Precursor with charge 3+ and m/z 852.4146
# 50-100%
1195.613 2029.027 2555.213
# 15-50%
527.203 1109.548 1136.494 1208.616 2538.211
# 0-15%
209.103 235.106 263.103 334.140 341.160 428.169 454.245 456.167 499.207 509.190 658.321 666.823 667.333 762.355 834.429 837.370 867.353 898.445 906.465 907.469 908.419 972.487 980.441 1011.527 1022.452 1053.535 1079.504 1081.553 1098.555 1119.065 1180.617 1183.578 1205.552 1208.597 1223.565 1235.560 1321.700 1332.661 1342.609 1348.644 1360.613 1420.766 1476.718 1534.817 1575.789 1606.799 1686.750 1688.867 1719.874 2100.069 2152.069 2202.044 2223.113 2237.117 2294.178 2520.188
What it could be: {"C[Carbamidomethyl]GTHAPGWIVGSHPSLC[Carbamidomethyl]YSLVTR": "very strong, 99%"}
Mods: carbamidomethylation on C1 and carbamidomethylation on C17
Chemical formula: C112H171N33O32S2
Intensity explained: 57%
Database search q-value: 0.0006
Species: Nematostella vectensis
Precursor neutral mass: 2554.222 Da
Order taken from the database: C1-T3, P6-W8, G11-S12, C17-R23
Matched peaks: 898.445 [y7] | 1011.527 [y8] | 1098.555 [y9] | 1195.613 [y10] | 1332.661 [y11] | 1476.718 [y13] | 1575.789 [y14] | 1688.867 [y15] | 2029.027 [y18] | 2100.069 [y19] | 2237.117 [y20] | 1119.065 [y20(2+)] | 456.167 [b4] | 527.203 [b5] | 867.353 [b8] | 980.441 [b9] | 1079.504 [b10] | 1223.565 [b12] | 1360.613 [b13] | 658.321 [y11-NH3(2+)] | 509.190 [b5-H2O] | 1205.552 [b12-H2O] | 1342.609 [b13-H2O] | 428.169 [a4] | 499.207 [a5] | 2555.213 [precursor] | 341.160 [internal-PGW] | 454.245 [internal-PGWI]

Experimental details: Organism(s): Nematostella vectensis. The protein sample was treated with trypsin for digestion. Mass spectrometer used: Q Exactive. Processing: isotope clusters collapsed and converted to charge 1; other peaks left as measured.